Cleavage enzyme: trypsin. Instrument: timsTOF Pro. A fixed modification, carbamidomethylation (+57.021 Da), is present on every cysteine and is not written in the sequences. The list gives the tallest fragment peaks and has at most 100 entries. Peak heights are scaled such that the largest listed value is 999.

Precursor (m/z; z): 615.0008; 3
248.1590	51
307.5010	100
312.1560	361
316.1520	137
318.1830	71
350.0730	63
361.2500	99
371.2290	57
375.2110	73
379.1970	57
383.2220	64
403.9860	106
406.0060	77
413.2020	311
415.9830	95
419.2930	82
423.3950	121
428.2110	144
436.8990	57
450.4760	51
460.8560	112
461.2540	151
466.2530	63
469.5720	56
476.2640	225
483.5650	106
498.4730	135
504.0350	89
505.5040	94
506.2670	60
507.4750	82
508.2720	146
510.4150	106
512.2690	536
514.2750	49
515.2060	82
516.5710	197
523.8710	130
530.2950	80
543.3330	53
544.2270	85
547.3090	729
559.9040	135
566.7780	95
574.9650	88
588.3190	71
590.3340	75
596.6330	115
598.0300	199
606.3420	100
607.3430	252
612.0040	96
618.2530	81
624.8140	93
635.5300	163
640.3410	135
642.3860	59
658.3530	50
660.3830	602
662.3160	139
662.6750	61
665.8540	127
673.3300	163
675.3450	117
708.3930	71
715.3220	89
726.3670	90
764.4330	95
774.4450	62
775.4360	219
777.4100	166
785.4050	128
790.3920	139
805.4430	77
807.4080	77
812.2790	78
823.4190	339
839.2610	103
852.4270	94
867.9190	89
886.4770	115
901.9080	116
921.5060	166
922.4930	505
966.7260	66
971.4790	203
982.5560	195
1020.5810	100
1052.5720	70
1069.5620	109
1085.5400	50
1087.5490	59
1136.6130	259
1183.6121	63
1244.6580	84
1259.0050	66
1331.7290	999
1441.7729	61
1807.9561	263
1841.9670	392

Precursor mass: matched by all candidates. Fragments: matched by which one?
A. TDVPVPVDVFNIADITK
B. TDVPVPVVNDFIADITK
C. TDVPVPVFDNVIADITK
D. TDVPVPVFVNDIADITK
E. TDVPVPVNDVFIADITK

Best fit: A

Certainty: near certain
Matched peaks:
y2 248.1590
internal-DVP 312.1560
b3 316.1520
y3 361.2500
b4 413.2020
y8^2+ 461.2540
y4 476.2640
b5 512.2690
y5 547.3090
internal-PVPVDV 607.3430
y6-18 642.3860
y6 660.3830
b7 708.3930
y14^2+ 764.4330
y7 774.4450
y15-17^2+ 805.4430
b8 823.4190
y8 921.5060
b9 922.4930
y9 1020.5810
b10 1069.5620
b11 1183.6121
y12 1331.7290